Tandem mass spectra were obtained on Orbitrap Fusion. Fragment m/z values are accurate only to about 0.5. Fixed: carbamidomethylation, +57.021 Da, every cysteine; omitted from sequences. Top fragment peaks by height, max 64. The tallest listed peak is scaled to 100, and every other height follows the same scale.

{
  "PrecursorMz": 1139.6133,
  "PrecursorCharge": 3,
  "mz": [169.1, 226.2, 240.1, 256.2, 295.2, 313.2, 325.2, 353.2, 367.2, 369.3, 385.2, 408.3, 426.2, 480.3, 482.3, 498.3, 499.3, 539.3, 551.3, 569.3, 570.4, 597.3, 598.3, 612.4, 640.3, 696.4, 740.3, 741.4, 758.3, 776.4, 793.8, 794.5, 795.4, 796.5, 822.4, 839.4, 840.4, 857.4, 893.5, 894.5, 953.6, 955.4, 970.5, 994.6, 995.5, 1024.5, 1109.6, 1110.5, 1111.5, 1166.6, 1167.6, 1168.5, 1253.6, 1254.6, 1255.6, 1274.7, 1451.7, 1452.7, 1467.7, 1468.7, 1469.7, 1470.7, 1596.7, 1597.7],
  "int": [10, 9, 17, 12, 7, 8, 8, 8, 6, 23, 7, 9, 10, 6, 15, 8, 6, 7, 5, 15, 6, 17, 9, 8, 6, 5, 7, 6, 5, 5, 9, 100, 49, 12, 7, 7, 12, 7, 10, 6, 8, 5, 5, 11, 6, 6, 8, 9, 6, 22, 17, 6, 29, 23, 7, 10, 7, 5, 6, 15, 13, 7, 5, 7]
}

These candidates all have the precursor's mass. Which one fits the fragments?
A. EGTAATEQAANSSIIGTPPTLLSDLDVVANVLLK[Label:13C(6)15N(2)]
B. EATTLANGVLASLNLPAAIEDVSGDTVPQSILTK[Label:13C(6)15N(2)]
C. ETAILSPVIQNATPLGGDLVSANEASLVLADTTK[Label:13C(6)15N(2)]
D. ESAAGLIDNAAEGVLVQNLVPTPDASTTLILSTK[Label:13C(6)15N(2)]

B.

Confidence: almost certain, 99%
Assigned peaks: y2 256.2, y3 369.3, y4 482.3, y5 569.3, y7 794.5, y8 893.5, y9 994.6, y10 1109.6, y11 1166.6, y12 1253.6, y14 1467.7, y15 1596.7, b8 758.3, b9 857.4, b10 970.5, y5-H2O 551.3, y7-H2O 776.4, b4-H2O 385.2, b5-H2O 498.3, b8-H2O 740.3, b9-H2O 839.4, b9-NH3 840.4, b10-NH3 953.6, b12-H2O 1110.5, b15 or b30²⁺ 1468.7, y5 13C 570.4, y7 13C 795.4, y8 13C 894.5, y9 13C 995.5, y11 13C 1167.6, y12 13C 1254.6, y15 13C 1597.7